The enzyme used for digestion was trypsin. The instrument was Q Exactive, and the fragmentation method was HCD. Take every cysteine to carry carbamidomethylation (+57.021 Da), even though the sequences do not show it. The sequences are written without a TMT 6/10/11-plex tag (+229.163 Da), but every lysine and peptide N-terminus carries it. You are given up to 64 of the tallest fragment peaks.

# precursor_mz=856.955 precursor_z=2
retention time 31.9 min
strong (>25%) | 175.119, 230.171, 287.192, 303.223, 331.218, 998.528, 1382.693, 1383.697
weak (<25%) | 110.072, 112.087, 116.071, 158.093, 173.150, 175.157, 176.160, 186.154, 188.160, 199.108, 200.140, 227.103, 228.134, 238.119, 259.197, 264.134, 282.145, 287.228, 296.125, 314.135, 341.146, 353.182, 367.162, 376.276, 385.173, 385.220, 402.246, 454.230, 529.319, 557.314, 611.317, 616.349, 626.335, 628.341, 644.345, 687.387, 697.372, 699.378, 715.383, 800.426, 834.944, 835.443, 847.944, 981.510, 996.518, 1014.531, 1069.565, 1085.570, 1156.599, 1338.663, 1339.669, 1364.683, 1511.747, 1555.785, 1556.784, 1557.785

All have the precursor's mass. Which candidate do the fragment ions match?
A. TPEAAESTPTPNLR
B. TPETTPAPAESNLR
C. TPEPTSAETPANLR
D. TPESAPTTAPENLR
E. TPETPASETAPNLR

D

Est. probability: 0.99
Identified fragments: 230.17 [whole tag]; 331.22 [b1+]; 303.22 [a1+]; 1383.70 [y13+ iso1]; 1382.69 [y13+]; 998.53 [y9+]; 175.12 [y1+]; 715.38 [b5+]; 644.35 [b4+]; 402.25 [y3+]; 227.10 [int PE]; 557.31 [b3+]; 628.34 [y5+]; 341.15 [int PEN]; 1156.60 [y11+]; 687.39 [a5+]; 199.11 [int PT]; 611.32 [y5-NH3+]; 385.22 [y3-NH3+]; 699.38 [y6+]; 847.94 [precursor-H2O++]; 454.23 [int PENL]; 314.14 [int PES]; 529.32 [a3+]; 1069.57 [y10+]; 1085.57 [b9+]; 158.09 [y1-NH3+]; 697.37 [b5-H2O+]; 296.13 [int PES-H2O]; 200.14 [int NL-CO]; 800.43 [y7+]; 385.17 [int PESA]; 996.52 [b8-H2O+]; 626.34 [b4-H2O+]; 1014.53 [b8+]; 228.13 [int NL]; 1364.68 [y13-H2O+]; 112.09 [imm(R-NH3)]; 981.51 [y9-NH3+]; 616.35 [a4+]